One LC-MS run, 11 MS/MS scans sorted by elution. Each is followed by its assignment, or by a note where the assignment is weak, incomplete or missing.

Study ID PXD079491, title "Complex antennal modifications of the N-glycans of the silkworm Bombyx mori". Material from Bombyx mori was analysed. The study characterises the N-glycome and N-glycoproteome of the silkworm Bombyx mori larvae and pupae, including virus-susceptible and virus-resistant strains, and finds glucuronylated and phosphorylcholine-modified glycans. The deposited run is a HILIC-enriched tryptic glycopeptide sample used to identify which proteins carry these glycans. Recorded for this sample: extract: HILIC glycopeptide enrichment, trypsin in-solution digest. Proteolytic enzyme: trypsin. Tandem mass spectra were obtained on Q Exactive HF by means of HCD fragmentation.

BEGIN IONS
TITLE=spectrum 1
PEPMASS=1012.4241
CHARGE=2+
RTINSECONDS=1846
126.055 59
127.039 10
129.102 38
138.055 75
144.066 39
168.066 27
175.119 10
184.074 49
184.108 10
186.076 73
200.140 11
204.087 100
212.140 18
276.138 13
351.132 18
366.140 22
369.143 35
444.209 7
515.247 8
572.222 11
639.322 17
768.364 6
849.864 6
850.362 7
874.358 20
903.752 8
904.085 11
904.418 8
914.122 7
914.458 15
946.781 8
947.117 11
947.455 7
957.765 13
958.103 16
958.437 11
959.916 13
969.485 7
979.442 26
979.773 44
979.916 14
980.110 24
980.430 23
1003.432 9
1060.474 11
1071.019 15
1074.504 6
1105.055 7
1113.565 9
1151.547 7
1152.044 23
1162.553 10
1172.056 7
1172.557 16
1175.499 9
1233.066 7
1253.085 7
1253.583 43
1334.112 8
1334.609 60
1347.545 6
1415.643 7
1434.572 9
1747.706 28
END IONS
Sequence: M(+15.99)KPSESGDDYEEPEHTR selected as M+1
Est. probability: 90%
PTMs: oxidation on M1
Molecular formula: C82H123N23O35S
Theoretical neutral mass: 2021.8273 Da
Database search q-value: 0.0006
Measured neutral mass: 2022.834 Da (M+1 peak)
Stretches of unproven order: M1-K2, P3-E5, G7-D8, Y10-E11, P13-T16
Peak assignments: 212.140 = b2-CH4SO; 639.322 = y5; 276.138 = b2; 1060.474 = y8; 175.119 = y1; 1434.572 = y12; 1175.499 = y9; 768.364 = y6; 1347.545 = y11

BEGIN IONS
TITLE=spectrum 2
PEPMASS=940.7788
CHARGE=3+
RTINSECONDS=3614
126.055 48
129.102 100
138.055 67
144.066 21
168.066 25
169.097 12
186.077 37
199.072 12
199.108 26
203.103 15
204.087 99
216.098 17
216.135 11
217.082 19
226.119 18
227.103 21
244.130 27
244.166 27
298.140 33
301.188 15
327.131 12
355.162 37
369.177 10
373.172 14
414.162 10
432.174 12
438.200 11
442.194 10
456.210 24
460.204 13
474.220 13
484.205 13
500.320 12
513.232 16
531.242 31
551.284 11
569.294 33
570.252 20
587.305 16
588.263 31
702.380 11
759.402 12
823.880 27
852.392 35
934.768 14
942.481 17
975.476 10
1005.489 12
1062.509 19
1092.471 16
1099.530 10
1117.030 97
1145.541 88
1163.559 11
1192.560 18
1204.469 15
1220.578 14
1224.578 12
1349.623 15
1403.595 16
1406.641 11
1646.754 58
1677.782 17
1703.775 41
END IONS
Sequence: no reliable match
Measured neutral mass: 2819.315 Da

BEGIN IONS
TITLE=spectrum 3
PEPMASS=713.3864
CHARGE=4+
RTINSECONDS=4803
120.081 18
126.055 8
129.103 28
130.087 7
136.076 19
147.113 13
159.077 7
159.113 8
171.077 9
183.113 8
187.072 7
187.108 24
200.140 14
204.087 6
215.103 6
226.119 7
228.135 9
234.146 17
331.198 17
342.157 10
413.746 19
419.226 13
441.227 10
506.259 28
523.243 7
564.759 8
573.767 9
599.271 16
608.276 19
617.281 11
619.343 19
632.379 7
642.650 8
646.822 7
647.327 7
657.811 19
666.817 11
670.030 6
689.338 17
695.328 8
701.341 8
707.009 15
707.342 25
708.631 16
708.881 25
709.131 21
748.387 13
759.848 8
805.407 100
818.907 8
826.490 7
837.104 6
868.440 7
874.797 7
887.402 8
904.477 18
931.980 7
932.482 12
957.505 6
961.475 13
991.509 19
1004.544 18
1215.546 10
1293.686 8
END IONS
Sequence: QVITSANQPSSITTKPEHQIATSVPSK selected as M+1
Est. probability: 70%
Also possible: QVITSAN(+0.98)QPSSITTKPEHQIATSVPSK, probability 15%; none of these, probability 15%
The extra dalton could be deamidation or an isotope peak.
Measured neutral mass: 2849.516 Da (M+1 peak)
Peak assignments for the first candidate: 129.103 = y1-H2O; 708.881 = p-NH3++++; 709.131 = p-NH3++++ iso1; 1004.544 = y19++; 331.198 = y3; 234.146 = y2; 708.631 = p-H2O++++; 200.140 = a2; 147.113 = y1; 228.135 = b2; 1293.686 = y12; 874.797 = y25+++; 130.087 = y1-NH3; 837.104 = y24+++; 670.030 = y19+++

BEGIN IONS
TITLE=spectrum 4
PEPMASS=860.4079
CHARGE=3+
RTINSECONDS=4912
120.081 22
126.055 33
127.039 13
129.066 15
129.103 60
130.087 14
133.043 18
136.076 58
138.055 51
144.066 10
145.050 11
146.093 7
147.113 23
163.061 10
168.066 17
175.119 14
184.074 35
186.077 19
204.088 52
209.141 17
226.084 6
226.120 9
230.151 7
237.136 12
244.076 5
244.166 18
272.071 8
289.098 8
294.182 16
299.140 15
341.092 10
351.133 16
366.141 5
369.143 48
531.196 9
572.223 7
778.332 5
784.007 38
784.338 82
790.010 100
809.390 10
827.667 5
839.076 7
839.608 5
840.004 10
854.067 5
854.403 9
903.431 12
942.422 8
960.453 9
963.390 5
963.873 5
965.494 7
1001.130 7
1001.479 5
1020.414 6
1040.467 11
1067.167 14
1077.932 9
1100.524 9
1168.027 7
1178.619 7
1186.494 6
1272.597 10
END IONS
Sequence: DKDNDKPEPM(+15.99)DVDENFSITKPK selected as M+1
Est. probability: 50%
Also possible: DKDNDKPEP(+15.99)MDVDENFSITKPK selected as M+1, probability 10%; none of these, probability 40%
Same sequence; the site is what is uncertain.
Measured neutral mass: 2578.202 Da (M+1 peak)
Peak assignments for the first candidate: 129.103 = y1-H2O; 147.113 = y1; 120.081 = imm. F; 244.166 = y2; 130.087 = y1-NH3; 854.403 = p-NH3+++; 226.120 = b2-H2O; 942.422 = b8; 1178.619 = y10; 1168.027 = b20++; 854.067 = p-H2O+++

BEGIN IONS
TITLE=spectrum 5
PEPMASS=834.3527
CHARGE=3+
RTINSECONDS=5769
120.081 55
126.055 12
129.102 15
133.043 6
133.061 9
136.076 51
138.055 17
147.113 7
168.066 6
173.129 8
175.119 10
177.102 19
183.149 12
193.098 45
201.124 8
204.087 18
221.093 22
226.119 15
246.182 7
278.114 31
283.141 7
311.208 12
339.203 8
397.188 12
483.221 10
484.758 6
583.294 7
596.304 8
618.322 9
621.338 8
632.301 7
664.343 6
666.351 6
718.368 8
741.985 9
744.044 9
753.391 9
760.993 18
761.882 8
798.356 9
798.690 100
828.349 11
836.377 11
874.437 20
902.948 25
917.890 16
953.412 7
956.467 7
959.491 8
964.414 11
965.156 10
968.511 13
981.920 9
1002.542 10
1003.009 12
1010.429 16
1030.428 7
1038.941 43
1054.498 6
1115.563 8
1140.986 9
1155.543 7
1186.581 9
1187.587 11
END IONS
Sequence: GYGFGGGAGC(+57.02)LSM(+15.99)DTGDHLKGENAGG
Est. probability: 90%
PTMs: carbamidomethylation on C10 and oxidation on M13
Molecular formula: C102H153N31O39S2
Theoretical neutral mass: 2500.0383 Da
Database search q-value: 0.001
Measured neutral mass: 2500.036 Da
Stretches of unproven order: G1-Y2, G9-D14, G16-L19, K20-A24
Peak assignments: 120.081 = imm. F; 136.076 = imm. Y; 193.098 = a2; 1038.941 = y22++; 278.114 = b3; 221.093 = b2; 760.993 = y24+++; 917.890 = y18++; 1010.429 = y21++; 828.349 = p-H2O+++; 133.061 = y2; 1140.986 = y24++; 741.985 = y23+++; 981.920 = y20++; 1030.428 = y22-NH3++; 953.412 = y19++; 632.301 = y7; 1155.543 = y12; 133.043 = imm. C(cam); 1054.498 = y11

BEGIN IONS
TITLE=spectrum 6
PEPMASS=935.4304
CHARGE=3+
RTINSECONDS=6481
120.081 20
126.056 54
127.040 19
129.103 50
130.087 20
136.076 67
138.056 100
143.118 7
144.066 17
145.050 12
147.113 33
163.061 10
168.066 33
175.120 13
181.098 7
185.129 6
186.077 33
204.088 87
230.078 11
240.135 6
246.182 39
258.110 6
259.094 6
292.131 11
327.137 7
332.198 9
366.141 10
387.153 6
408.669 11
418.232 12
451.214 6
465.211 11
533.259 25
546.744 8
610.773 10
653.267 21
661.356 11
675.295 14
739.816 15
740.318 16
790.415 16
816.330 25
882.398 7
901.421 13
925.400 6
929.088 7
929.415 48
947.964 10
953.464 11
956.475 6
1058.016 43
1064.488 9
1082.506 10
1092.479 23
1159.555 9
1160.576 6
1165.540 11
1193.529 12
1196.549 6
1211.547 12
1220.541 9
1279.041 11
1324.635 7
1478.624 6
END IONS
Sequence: HRDEDYIYQEELEEYEKN(+0.98)GDVK selected as M+2
Est. probability: 90%
PTMs: deamidation on N18
Molecular formula: C121H176N30O47
Theoretical neutral mass: 2801.2304 Da
Measured neutral mass: 2803.269 Da (M+2 peak)
Stretches of unproven order: H1-D5, Y15-E16, G19-D20
Peak assignments: 136.076 = imm. Y; 129.103 = y1-H2O; 929.415 = b7; 246.182 = y2; 147.113 = y1; 816.330 = b6; 533.259 = y5; 1092.479 = b8; 653.267 = b5; 130.087 = y1-NH3; 740.318 = b11++ iso1; 739.816 = b11++; 675.295 = b10++; 901.421 = a7; 418.232 = y4; 1211.547 = y10; 1193.529 = y10-H2O; 408.669 = b6++; 292.131 = int YQ; 465.211 = b7++; 1279.041 = b20++; 661.356 = y6; 953.464 = y8; 610.773 = b9++; 1082.506 = y9; 1064.488 = y9-H2O; 1220.541 = b9; 546.744 = b8++; 929.088 = p-NH3+++; 1324.635 = y11; 327.137 = b5++; 258.110 = int QE; 387.153 = int QEE; 259.094 = int EE; 1478.624 = b11; 925.400 = b14++

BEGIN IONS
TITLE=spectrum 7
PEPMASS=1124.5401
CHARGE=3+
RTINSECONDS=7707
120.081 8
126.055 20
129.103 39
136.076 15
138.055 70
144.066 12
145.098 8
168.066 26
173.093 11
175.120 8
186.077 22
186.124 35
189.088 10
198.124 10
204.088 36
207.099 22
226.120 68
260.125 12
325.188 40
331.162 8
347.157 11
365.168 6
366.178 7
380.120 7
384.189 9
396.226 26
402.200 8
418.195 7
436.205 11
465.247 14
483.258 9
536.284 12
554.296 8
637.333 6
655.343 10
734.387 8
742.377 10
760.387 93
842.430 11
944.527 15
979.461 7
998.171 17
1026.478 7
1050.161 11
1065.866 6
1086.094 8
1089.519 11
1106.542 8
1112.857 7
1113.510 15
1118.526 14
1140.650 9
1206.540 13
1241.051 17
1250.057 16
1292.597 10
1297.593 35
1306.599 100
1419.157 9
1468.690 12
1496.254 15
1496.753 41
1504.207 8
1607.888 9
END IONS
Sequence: TDGKPETITYFADETGYHAQGESIPQVASATS
Est. probability: 90%
PTMs: none
Molecular formula: C146H219N37O55
Theoretical neutral mass: 3370.5477 Da
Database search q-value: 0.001
Measured neutral mass: 3370.598 Da
Stretches of unproven order: T1-K4, P5-I8, T9-Y10, F11-Q20, G21-E22, P25-Q26, S29-A30, T31-S32
Peak assignments: 1306.599 = b24++; 760.387 = y8; 226.120 = int PQ; 325.188 = int PQV; 1297.593 = b24-H2O++; 186.124 = int GK; 396.226 = int PQVA; 207.099 = y2; 1241.051 = b23-H2O++; 1250.057 = b23++; 1113.510 = b20++; 136.076 = imm. Y; 1118.526 = p-H2O+++; 1206.540 = b22++; 260.125 = y3-H2O; 1468.690 = b27++; 842.430 = b8; 1089.519 = b10-NH3; 173.093 = int AT; 347.157 = y4-H2O; 436.205 = y5; 742.377 = y8-H2O; 189.088 = a2; 198.124 = int PQ-CO; 384.189 = b4-H2O; 1419.157 = b26++; 483.258 = int PQVAS; 1504.207 = b28++; 402.200 = b4; 331.162 = int ASAT; 145.098 = int AT-CO; 554.296 = int PQVASA; 120.081 = imm. F; 1106.542 = b10; 418.195 = y5-H2O; 365.168 = y4

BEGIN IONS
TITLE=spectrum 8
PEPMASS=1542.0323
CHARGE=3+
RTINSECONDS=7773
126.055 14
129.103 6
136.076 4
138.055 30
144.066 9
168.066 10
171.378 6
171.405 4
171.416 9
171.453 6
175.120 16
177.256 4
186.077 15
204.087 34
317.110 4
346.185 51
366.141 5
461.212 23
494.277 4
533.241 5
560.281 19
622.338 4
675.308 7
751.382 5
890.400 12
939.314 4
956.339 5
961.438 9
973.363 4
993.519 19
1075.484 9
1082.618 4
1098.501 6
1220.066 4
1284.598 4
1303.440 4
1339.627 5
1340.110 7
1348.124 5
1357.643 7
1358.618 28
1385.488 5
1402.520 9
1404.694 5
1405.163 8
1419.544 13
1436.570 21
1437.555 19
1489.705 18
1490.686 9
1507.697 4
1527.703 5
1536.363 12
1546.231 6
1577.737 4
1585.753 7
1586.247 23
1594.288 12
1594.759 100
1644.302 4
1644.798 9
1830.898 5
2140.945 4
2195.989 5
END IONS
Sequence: SNDANNNNENSYVPPWIQENKPQQQNNQPWNASQDVN(+0.98)GNR
Est. probability: 85%
Also possible: none of these, probability 15%
PTMs: deamidation on N37
Molecular formula: C192H283N63O72
Theoretical neutral mass: 4623.0420 Da
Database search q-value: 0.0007
Measured neutral mass: 4623.075 Da
Stretches of unproven order: S1-D3, A4-E9, N10-Y12, P15-I17, Q18-K21, P22-Q28, P29-W30, S33-Q34, G38-N39
Peak assignments: 1594.759 = y27++; 346.185 = y3; 1358.618 = y12; 1586.247 = y27-NH3++; 461.212 = y4; 1436.570 = b13; 560.281 = y5; 175.120 = y1; 1419.544 = b13-NH3; 890.400 = y8; 1536.363 = p-NH3+++; 1075.484 = y10; 1644.798 = y28++ iso1; 961.438 = y9; 1585.753 = y27-H2O++; 675.308 = y6; 1546.231 = y26++; 1098.501 = y19++; 956.339 = b9-NH3; 1348.124 = y23++; 751.382 = int PPWIQE; 2195.989 = y19; 136.076 = imm. Y; 494.277 = int PPWI; 622.338 = int PPWIQ; 1644.302 = y28++; 317.110 = b3; 973.363 = b9

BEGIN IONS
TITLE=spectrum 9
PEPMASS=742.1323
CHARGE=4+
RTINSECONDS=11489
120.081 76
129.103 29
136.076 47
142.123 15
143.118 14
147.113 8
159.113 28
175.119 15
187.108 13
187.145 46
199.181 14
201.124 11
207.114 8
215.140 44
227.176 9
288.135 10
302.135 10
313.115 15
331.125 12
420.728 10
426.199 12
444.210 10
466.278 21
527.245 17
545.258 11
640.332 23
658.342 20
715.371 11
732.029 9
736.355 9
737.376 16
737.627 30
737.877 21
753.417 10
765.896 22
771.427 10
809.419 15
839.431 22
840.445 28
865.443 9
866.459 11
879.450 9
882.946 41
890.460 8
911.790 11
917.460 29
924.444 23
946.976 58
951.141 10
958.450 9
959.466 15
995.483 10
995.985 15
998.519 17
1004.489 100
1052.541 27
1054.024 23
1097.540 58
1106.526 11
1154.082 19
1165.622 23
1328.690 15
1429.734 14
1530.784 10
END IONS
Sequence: LTDGGTLLSVDGASFTTYLKDEVDKYR selected as M+1
Est. probability: 99%
PTMs: none
Molecular formula: C131H206N32O46
Theoretical neutral mass: 2963.4764 Da
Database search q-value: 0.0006
Measured neutral mass: 2964.500 Da (M+1 peak)
Stretches of unproven order: D3-G5, G12-A13, E22-D24, K25-Y26
Peak assignments: 1004.489 = y17++; 120.081 = imm. F; 946.976 = y16++; 1097.540 = y19++; 136.076 = imm. Y; 187.145 = a2; 215.140 = b2; 882.946 = y14++; 737.627 = p-NH3++++; 917.460 = y25+++; 159.113 = int SV-CO; 840.445 = b9-H2O; 1052.541 = y8; 1054.024 = y18++; 924.444 = y7; 640.332 = b7-H2O; 1165.622 = y9; 765.896 = y12++; 839.431 = y13++; 466.278 = y3; 737.877 = p-NH3++++ iso1; 658.342 = b7; 1154.082 = y20++; 527.245 = b6-H2O; 737.376 = p-H2O++++; 175.119 = y1; 809.419 = y6; 1328.690 = y10; 995.985 = y17-NH3++; 1429.734 = y11; 199.181 = int LL-CO; 187.108 = int SV; 331.125 = int TDGG; 426.199 = b5-H2O; 545.258 = b6; 715.371 = y11++; 201.124 = int LS; 995.483 = y17-H2O++; 771.427 = b8; 302.135 = int SVD; 1530.784 = y12; 951.141 = y26+++; 753.417 = b8-H2O; 444.210 = b5; 732.029 = y19+++; 227.176 = int LL

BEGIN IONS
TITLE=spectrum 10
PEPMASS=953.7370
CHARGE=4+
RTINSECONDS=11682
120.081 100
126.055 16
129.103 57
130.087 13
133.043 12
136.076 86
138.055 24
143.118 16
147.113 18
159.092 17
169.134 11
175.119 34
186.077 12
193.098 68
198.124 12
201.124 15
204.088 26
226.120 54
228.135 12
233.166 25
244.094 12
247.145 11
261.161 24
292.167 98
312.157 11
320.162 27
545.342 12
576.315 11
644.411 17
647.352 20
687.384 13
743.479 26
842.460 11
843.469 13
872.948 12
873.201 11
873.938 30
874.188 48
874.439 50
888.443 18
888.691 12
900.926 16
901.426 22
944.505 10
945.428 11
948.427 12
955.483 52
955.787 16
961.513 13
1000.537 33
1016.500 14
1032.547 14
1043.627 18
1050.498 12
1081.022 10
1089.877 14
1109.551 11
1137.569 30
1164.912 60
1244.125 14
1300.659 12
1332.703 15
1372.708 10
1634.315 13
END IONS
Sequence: none found
Measured neutral mass: 3810.919 Da

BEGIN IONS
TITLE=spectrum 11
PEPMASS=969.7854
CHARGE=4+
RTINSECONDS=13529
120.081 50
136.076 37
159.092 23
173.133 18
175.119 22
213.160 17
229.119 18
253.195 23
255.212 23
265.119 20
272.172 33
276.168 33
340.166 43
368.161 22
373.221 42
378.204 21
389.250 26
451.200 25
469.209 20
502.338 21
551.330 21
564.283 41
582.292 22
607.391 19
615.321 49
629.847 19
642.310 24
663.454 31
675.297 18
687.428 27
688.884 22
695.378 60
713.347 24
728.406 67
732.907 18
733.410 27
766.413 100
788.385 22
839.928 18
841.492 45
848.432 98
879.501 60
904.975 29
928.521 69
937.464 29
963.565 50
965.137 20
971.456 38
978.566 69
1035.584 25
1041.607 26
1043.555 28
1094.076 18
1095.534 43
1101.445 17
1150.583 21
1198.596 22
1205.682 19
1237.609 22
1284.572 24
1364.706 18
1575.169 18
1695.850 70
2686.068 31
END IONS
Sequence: (+57.02)-FYTILALVGGTTVALLTYILPSFC(+57.02)YLSLINQTPR
Est. probability: 75%
Also possible: none of these, probability 25%
Measured neutral mass: 3875.112 Da
Peak assignments: 766.413 = b6; 848.432 = y14++; 1695.850 = y14; 928.521 = y8; 978.566 = b8; 728.406 = y6; 879.501 = b7; 695.378 = b5; 120.081 = imm. F; 615.321 = y5; 841.492 = y7; 340.166 = a2; 373.221 = y3; 564.283 = b4-H2O; 136.076 = imm. Y; 272.172 = y2; 904.975 = y15++; 1041.607 = y9; 1035.584 = b9; 451.200 = b3-H2O; 175.119 = y1; 368.161 = b2; 582.292 = b4; 378.204 = int YTI; 469.209 = b3; 265.119 = int YT; 1364.706 = y11; 213.160 = int LV